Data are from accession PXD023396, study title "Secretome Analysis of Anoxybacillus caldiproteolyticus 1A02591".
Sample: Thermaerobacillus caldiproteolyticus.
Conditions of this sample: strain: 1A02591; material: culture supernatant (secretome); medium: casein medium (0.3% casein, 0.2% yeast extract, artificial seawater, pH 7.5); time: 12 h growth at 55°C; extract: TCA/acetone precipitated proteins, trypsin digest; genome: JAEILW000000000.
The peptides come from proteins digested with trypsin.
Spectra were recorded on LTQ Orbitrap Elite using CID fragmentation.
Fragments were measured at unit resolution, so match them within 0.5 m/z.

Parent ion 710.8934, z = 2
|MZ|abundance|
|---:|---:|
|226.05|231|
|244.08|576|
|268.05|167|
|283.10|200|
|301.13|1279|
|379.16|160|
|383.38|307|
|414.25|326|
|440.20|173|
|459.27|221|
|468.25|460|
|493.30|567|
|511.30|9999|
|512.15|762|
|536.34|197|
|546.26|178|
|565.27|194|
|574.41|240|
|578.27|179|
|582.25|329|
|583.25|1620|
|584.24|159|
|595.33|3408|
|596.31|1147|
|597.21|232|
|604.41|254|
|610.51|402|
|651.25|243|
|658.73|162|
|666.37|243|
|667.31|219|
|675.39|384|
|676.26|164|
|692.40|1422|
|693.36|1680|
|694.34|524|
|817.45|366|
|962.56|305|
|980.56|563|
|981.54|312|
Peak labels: 459.27 = y5; 574.41 = y6; 817.45 = y8; 980.56 = y9; 675.39 = y12²⁺; 604.41 = b5; 666.37 = y12-H2O²⁺; 981.54 = y9 iso1
Best hit: ALQKYKDDVAAAK [90%]
Calculated mass: 1419.7722 Da | Precursor error: +0.0 ppm | Share of listed intensity explained: 8% | Bonds covered: 5 of 12 | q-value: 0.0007 | Protein match: Iron complex transport system substrate-binding protein (HNR31_001418, A0A7V9Z5X2) | Stretches of unproven order: L2-K4, K6-D7, V9-K13